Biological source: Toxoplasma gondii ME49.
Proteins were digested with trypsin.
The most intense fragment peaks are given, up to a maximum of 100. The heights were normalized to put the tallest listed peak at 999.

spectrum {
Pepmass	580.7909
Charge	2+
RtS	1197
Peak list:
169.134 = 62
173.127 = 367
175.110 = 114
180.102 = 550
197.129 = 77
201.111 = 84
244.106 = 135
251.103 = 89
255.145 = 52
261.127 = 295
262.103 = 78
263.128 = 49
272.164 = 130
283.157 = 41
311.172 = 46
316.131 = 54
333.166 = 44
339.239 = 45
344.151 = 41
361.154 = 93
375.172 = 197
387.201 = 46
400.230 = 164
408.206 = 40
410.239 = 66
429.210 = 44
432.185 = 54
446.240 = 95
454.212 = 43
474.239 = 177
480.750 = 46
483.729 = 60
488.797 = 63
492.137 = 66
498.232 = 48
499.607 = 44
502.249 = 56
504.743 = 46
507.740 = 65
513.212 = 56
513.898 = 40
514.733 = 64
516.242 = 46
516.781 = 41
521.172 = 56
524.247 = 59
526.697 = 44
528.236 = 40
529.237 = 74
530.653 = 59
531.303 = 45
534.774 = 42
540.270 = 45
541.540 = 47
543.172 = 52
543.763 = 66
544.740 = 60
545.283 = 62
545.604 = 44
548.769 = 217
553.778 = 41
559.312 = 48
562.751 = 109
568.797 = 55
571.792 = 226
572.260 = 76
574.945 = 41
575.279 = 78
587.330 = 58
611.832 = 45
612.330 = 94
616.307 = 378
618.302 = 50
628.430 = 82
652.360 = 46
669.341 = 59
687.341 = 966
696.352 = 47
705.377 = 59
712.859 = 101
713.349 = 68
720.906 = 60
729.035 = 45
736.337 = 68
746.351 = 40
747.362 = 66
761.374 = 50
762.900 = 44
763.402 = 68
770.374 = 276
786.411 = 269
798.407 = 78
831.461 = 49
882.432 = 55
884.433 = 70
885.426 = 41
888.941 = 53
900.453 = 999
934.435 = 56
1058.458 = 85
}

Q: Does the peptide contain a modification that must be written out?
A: Yes, record oxidation on M2.

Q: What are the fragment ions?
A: 400.23 y4, 616.31 y6, 687.34 y7, 786.41 y8, 900.45 y9, 524.25 y10^2, 261.13 b2, 375.17 b3, 474.24 b4, 255.15 y2-17, 197.13 b2-64, 311.17 b3-64, 410.24 b4-64, 571.79 parent-18^2, 361.15 M(ox)NV internal

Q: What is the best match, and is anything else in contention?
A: IM(ox)NVASEGAPR [99%]